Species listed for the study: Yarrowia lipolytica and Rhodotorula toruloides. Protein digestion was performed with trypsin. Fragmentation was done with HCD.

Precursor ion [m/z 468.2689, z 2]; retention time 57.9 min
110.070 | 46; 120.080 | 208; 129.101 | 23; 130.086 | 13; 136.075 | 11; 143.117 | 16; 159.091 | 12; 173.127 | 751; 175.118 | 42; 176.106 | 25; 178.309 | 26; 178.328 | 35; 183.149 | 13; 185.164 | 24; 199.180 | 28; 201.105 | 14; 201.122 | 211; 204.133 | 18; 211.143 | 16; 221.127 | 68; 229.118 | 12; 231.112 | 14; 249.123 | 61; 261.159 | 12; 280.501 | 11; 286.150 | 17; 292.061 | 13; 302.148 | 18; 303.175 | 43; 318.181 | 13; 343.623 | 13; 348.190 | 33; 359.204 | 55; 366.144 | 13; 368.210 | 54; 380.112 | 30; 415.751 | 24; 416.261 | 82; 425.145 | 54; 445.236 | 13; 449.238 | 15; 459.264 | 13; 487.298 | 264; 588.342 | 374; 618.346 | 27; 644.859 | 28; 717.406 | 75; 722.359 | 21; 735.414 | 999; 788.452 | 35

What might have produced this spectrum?
SIFTALQR (very strong, 99%)

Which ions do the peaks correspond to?
immonium F at 120.080; a2 at 173.127; y1 at 175.118; b2 at 201.122; internal-FT-CO at 221.127; internal-FT-H2O at 231.112; internal-FT at 249.123; internal-IF at 261.159; y2-NH3 at 286.150; y2 at 303.175; b3 at 348.190; y6-H2O²⁺ at 359.204; y6²⁺ at 368.210; y7-H2O²⁺ at 415.751; y3 at 416.261; b4 at 449.238; parent-H2O²⁺ at 459.264; y4 at 487.298; y5 at 588.342; y6-H2O at 717.406; y6 at 735.414